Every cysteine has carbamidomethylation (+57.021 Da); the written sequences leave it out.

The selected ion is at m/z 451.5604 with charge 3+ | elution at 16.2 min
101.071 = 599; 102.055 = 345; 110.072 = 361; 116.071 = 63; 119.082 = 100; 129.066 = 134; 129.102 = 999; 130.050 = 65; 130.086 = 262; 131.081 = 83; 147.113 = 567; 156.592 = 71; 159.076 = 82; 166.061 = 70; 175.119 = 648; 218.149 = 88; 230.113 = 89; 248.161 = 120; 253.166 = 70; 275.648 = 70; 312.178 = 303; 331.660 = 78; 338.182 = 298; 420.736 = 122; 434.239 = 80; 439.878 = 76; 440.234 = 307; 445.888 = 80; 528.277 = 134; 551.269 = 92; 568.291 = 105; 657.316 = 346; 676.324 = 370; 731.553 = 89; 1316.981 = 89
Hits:
1. LREEEQQQHR: firm, 99%
Elemental formula: C54H89N21O20 | Precursor error: +0.1 ppm | Intensity explained: 46% | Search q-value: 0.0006 | Source protein: Inner nuclear membrane protein Man1 (LEMD3, Q9Y2U8) | Measured neutral mass: 1351.659 Da | Residues the ladder does not order: L1-E4
Interpreted peaks:
101.07 immonium Q
102.06 immonium E
110.07 immonium H
156.59 y2++
175.12 y1
253.17 b2-NH3
312.18 y2
440.23 y3
445.89 prec-NH3+++
528.28 b4
551.27 y4-NH3
568.29 y4
657.32 b5

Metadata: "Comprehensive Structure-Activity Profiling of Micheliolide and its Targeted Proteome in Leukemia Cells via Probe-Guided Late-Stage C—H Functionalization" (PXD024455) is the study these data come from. The sample originates from Homo sapiens. Sample conditions: strain: M9-ENL1; material: cell lysate; extract: neutravidin pull-down with biotinylated micheliolide probe. The proteins were cleaved with trypsin. Instrument and fragmentation method: Q Exactive Plus, HCD.